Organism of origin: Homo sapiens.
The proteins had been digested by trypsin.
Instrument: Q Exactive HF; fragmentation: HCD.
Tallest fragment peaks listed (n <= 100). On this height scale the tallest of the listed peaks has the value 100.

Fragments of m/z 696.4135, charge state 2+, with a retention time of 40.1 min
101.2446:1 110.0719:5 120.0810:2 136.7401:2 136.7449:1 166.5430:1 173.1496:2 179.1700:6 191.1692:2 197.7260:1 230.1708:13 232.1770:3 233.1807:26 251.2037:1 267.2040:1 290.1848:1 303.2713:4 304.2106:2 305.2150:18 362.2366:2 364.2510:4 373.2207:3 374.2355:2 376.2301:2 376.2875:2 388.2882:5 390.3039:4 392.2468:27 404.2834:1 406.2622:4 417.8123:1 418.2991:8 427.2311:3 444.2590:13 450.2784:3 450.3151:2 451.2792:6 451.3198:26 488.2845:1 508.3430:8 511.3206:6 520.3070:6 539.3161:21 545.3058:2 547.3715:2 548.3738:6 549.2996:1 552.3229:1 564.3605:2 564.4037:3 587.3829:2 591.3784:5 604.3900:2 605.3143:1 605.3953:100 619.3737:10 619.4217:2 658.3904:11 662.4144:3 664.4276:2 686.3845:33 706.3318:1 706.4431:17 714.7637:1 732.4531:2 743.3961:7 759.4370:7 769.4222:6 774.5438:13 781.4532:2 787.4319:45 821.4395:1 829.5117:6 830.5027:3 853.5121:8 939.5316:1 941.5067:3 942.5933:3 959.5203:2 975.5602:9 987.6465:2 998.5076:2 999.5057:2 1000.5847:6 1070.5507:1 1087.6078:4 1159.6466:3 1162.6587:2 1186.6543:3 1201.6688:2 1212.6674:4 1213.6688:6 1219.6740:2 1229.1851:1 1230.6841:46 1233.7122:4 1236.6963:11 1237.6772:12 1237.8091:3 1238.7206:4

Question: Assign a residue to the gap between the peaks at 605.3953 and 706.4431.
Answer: The spacing comes out at 101.0478. That corresponds to threonine (T), residue mass 101.0477.

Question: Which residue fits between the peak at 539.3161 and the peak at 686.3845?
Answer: Delta = 147.0684; match: phenylalanine (F) (residue mass 147.0684).

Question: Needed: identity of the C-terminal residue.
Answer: Residue: lysine (K).

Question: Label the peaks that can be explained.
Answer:
451.3198  y1 +K(tmtpro)
508.3430  y2 +G
605.3953  y3 +P
706.4431  y4 +T
853.5121  y5 +F
1000.5847  y6 +F
392.2468  b1 +(tmtpro)-S
539.3161  b2 +F
686.3845  b3 +F
787.4319  b4 +T
941.5067  b6 +PG
587.3829  y3-H2O
769.4222  b4-H2O
364.2510  a1
511.3206  a2
658.3904  a3
759.4370  a4
120.0810  Imm-F
305.2150  intact tag

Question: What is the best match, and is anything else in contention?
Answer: (tmtpro)-SFFTPGK(tmtpro)
Conf.: 99%

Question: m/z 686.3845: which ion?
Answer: The identity of the m/z 686.3845 peak is b3: the first 3 residues (SFF), charge 1+.

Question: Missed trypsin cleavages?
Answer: No.